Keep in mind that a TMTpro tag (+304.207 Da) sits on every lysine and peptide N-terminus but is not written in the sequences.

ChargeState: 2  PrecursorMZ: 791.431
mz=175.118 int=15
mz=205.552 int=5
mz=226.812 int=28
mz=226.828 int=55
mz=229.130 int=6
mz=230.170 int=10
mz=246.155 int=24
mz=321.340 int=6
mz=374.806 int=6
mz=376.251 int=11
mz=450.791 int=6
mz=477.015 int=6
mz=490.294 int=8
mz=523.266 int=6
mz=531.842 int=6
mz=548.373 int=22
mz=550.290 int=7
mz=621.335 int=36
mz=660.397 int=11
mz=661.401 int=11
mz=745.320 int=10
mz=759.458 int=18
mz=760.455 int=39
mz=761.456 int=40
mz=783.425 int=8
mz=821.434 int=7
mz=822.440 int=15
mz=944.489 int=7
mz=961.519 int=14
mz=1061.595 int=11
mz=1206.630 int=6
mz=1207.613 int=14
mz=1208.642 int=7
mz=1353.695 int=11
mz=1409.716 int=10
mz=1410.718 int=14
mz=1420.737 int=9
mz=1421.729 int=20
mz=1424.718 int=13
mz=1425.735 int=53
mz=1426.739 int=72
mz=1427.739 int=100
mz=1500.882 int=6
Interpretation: ANGLVSDVFEAR
ID confidence: 0.99
Chemical formula: C63[13C]7H113N17[15N]2O22
Share of listed intensity explained: 19%
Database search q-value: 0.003
Order not fixed by the main ion series: G3-L4, S6-D7, V8-E10
Fragment matches: y1 at 175.118, y2 at 246.155, y5 at 621.335, b1 at 376.251, b2 at 490.294, b4 at 660.397, b5 at 759.458, b7 at 961.519, y2-NH3 at 229.130, b7-NH3 at 944.489

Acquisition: Protease used: trypsin. Spectra from Orbitrap Fusion Lumos.